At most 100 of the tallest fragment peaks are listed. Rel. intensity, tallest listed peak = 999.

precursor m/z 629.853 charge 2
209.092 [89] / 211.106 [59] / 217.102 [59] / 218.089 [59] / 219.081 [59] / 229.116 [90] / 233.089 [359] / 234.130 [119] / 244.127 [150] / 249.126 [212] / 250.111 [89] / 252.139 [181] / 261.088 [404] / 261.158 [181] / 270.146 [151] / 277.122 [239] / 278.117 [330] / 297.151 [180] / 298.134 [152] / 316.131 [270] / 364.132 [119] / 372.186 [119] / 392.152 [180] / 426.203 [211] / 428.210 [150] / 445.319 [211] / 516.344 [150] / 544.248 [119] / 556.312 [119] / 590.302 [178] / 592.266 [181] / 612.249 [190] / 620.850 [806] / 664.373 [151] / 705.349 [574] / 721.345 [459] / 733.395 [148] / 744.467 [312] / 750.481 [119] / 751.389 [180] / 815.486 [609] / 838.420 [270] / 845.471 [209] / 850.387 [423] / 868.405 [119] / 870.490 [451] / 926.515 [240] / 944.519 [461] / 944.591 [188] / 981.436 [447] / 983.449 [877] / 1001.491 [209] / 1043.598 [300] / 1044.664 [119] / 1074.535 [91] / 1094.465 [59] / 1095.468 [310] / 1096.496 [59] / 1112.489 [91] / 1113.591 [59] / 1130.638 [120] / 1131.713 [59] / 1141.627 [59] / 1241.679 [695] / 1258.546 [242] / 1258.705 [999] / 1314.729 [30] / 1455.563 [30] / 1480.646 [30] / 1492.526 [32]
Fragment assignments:
precursor-H2O++	620.850
y(8)+	815.486
y(9)+	944.519
y(7)+	744.467
y(10)+	1043.598
y(9)-H2O+	926.515
b(4)-H2O+	426.203
y(4)+	445.319
b(6)-H2O+	612.249
b(3)-H2O+	297.151
b(3)-NH3+	298.134
y(5)+	516.344
y(11)+	1130.638
y(11)-NH3+	1113.591
Match: QSVEADIAGLKK
Confidence in the match: near certain, 99%
Could also be: none found
Bond coverage: 7 of 11
Precursor neutral mass: 1257.691 Da
Order taken from the database: D6-I7, G9-K12

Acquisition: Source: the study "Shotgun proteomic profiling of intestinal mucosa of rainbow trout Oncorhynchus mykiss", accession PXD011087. The sample analysed here came from Oncorhynchus mykiss. Conditions of this sample: material: posterior intestinal mucosa; treatment: mock exposure (sterile tryptic soya broth); time: 3 days post exposure; extract: FASP tryptic digest. The digestion used trypsin. Run on TripleTOF 5600.